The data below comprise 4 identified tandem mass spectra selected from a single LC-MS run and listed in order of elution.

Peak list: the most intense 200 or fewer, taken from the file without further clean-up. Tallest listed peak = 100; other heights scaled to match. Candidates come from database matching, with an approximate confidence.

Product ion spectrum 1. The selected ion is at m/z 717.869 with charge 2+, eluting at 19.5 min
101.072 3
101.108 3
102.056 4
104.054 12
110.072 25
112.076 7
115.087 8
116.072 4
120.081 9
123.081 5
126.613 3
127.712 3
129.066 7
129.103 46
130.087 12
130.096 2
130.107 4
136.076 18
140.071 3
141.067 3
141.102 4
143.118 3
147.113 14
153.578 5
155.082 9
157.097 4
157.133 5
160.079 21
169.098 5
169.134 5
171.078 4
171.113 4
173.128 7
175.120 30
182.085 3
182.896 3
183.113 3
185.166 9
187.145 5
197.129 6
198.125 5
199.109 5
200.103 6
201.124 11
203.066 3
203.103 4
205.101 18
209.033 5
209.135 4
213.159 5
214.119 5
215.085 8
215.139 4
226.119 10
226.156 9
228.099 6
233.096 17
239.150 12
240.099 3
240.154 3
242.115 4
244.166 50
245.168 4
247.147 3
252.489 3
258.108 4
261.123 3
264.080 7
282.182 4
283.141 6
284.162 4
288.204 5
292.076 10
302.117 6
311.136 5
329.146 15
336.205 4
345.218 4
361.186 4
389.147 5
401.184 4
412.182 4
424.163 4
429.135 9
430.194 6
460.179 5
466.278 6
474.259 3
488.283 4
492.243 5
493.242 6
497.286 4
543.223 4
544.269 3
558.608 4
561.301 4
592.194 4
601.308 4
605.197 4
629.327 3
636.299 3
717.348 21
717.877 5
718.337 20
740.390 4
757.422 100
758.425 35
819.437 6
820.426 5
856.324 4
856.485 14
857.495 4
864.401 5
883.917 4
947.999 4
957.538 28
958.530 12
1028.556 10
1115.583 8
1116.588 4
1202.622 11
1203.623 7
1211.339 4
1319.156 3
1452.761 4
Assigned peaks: 175.120 (y1 +R); 361.186 (y3 +GE); 474.259 (y4 +L); 561.301 (y5 +S); 757.422 (y7 +PV); 856.485 (y8 +V); 957.538 (y9 +T); 1028.556 (y10 +A); 1202.622 (y12 +SS); 233.096 (b2 +MT); 544.269 (y5-NH3); 740.390 (y7-NH3); 215.085 (b2-H2O); 302.117 (b3-H2O); 389.147 (b4-H2O); 460.179 (b5-H2O); 205.101 (a2); 284.162 (internal PVS); 102.056 (imm. E); 104.054 (imm. M); 758.425 (y7 isotope); 857.495 (y8 isotope); 1203.623 (y12 isotope)
Best candidate: MTSSATVPVSLGER
P(correct): 0.99
Runners-up: none in contention

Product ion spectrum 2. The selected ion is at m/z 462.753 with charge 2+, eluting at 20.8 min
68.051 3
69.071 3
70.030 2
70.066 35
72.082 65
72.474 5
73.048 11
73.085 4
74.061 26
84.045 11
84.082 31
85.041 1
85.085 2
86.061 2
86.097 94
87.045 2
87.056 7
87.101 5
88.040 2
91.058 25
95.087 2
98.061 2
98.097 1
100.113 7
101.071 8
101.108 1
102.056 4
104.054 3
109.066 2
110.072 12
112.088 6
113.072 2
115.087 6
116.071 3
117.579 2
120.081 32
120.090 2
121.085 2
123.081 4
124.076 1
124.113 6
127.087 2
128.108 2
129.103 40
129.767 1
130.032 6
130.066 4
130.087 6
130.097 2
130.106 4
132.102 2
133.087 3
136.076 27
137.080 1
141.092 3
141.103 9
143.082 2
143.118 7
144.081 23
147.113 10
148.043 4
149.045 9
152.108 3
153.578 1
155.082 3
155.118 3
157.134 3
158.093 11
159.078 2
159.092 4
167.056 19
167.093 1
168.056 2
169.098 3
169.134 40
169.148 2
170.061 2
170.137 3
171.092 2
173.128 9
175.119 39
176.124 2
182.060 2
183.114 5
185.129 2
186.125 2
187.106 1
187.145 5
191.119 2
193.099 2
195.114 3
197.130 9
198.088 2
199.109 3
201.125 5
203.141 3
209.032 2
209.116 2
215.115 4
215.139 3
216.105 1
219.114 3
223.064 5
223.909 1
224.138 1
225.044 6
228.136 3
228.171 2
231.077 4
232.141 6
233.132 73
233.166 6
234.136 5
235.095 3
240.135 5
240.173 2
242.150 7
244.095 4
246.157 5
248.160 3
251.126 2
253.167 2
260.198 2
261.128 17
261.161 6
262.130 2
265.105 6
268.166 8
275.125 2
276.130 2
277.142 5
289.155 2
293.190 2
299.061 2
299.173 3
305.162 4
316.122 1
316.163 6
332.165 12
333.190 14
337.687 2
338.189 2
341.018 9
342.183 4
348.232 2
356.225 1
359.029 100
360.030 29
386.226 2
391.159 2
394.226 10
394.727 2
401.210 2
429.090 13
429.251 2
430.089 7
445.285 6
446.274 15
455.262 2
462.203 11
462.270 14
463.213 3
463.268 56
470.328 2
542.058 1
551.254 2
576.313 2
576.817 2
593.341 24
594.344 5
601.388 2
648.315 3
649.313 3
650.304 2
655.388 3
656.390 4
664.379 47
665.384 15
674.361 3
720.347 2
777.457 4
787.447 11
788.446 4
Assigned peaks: 175.119 (y1 +R); 232.141 (y2 +G); 333.190 (y3 +T); 446.274 (y4 +L); 593.341 (y5 +F); 664.379 (y6 +A); 777.457 (y7 +I); 261.128 (b2 +M[Oxidation]I); 332.165 (b3 +A); 158.093 (y1-NH3); 215.115 (y2-NH3); 316.163 (y3-NH3); 429.251 (y4-NH3); 576.313 (y5-NH3); 197.130 (b2-CH4SO); 268.166 (b3-CH4SO); 233.132 (a2); 445.285 (internal IAFL); 74.061 (imm. T); 86.097 (imm. L/I); 104.054 (imm. M); 112.088 (imm. R-NH3); 120.081 (imm. F); 87.101 (imm. L/I isotope); 121.085 (imm. F isotope); 176.124 (y1 isotope); 234.136 (a2 isotope); 262.130 (b2 isotope); 594.344 (y5 isotope); 665.384 (y6 isotope)
Best candidate: M[Oxidation]IAFLTGR
P(correct): 0.99
Runners-up: none in contention

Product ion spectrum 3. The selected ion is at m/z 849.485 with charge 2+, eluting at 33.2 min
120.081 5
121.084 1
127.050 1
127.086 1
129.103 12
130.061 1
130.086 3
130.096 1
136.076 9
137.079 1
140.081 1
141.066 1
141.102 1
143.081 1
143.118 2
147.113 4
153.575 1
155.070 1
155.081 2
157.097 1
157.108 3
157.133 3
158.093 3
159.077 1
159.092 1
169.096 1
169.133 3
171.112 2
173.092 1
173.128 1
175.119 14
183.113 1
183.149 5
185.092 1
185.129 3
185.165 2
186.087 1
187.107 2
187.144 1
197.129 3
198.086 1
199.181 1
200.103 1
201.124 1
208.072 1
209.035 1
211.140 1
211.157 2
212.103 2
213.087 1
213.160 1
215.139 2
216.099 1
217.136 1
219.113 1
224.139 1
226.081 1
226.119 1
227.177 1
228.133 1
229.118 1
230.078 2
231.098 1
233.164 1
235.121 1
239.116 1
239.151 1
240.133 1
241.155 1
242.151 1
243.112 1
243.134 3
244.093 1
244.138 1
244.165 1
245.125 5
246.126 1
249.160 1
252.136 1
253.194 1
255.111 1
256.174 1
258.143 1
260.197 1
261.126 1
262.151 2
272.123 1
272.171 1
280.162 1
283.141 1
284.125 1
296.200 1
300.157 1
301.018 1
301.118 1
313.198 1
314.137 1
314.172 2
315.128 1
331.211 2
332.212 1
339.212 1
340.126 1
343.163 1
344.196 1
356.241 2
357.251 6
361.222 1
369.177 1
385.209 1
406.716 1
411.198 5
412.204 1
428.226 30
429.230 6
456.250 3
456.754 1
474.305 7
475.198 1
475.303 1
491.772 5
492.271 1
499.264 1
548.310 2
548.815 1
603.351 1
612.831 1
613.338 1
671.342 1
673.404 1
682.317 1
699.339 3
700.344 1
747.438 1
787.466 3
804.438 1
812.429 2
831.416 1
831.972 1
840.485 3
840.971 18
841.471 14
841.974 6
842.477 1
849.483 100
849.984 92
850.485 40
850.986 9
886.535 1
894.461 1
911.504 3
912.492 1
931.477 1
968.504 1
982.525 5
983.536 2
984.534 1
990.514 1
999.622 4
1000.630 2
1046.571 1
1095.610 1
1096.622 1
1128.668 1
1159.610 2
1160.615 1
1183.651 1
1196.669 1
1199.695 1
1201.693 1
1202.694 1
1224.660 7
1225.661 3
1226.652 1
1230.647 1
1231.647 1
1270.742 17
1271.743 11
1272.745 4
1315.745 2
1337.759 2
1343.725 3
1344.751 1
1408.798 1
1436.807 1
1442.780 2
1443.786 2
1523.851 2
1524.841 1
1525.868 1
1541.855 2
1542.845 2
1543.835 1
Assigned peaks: 175.119 (y1 +R); 262.151 (y2 +S); 361.222 (y3 +V); 474.305 (y4 +L); 603.351 (y5 +E); 787.466 (y7 +AI); 886.535 (y8 +V); 999.622 (y9 +L); 1128.668 (y10 +E); 1199.695 (y11 +A); 1270.742 (y12 +A); 1442.780 (y14 +GD); 1541.855 (y15 +V); 256.174 (b2 +RV); 313.198 (b3 +G); 428.226 (b4 +D); 499.264 (b5 +A); 699.339 (b7 +AE); 812.429 (b8 +L); 406.716 (b8++); 911.504 (b9 +V); 456.250 (b9++); 982.525 (b10 +A); 491.772 (b10++); 1095.610 (b11 +I); 548.310 (b11++); 1224.660 (b12 +E); 612.831 (b12++); 1337.759 (b13 +L); 1436.807 (b14 +V); 1523.851 (b15 +S); 157.108 (y1-H2O); 158.093 (y1-NH3); 245.125 (y2-NH3); 344.196 (y3-NH3); 239.151 (b2-NH3); 411.198 (b4-NH3); 682.317 (b7-NH3); 894.461 (b9-NH3); 1196.669 (a12); 840.485 (prec-H2O++); 840.971 (prec-NH3++); 849.483 (prec++); 129.103 (internal VG-CO); 143.081 (internal AA); 143.118 (internal VA-CO); 157.097 (internal VG); 157.133 (internal AI-CO); 169.096 (internal VS-H2O); 171.112 (internal VA); 185.129 (internal AI); 185.165 (internal LV-CO); 187.107 (internal VS); 213.160 (internal LV); 215.139 (internal EL-CO); 243.134 (internal EL); 244.093 (internal GDA); 272.123 (internal VGD); 314.172 (internal AEL); 315.128 (internal GDAA); 343.163 (internal VGDA); 385.209 (internal AAEL); 244.138 (internal EL isotope); 246.126 (y2-NH3 isotope); 412.204 (b4-NH3 isotope); 429.230 (b4 isotope); 456.754 (b9++ isotope); 492.271 (b10++ isotope); 548.815 (b11++ isotope); 613.338 (b12++ isotope); 700.344 (b7 isotope); 841.471 (prec-NH3++ isotope); 841.974 (prec-NH3++ 2nd isotope); 842.477 (prec-NH3++ 3rd isotope); 849.984 (prec++ isotope); 850.485 (prec++ 2nd isotope); 850.986 (prec++ 3rd isotope); 983.536 (b10 isotope); 984.534 (b10 2nd isotope); 1000.630 (y9 isotope); 1096.622 (b11 isotope); 1225.661 (b12 isotope); 1271.743 (y12 isotope); 1272.745 (y12 2nd isotope); 1443.786 (y14 isotope)
Best candidate: RVGDAAELVAIELVSR
P(correct): 0.99
Runners-up: none in contention

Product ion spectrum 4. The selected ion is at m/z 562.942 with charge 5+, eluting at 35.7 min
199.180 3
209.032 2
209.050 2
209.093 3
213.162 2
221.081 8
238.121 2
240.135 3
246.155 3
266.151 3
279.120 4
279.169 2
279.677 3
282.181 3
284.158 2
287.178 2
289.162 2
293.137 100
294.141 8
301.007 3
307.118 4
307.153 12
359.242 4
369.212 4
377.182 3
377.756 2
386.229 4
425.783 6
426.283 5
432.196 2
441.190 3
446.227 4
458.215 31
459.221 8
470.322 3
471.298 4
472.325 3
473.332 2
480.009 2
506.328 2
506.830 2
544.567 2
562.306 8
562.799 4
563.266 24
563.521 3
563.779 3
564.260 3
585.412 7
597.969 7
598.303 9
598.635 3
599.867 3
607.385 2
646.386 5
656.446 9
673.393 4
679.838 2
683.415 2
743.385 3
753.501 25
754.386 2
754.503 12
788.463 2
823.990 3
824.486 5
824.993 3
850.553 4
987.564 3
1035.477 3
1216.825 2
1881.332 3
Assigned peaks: 246.155 (y2 +AR); 359.242 (y3 +L); 472.325 (y4 +L); 585.412 (y5 +I); 656.446 (y6 +A); 753.501 (y7 +P); 850.553 (y8 +P); 425.783 (y8++); 823.990 (b16++); 673.393 (b13-H2O++); 426.283 (y8++ isotope); 754.503 (y7 isotope); 824.486 (b16++ isotope); 824.993 (b16++ 2nd isotope)
Best candidate: ALKGQIDKIAHSTLLGLSNPPAILLAR
P(correct): 0.90
Runners-up: none in contention

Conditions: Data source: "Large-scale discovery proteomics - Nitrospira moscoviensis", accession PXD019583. Source organism: Nitrospira moscoviensis. Digested with trypsin. Spectra were acquired on Q Exactive.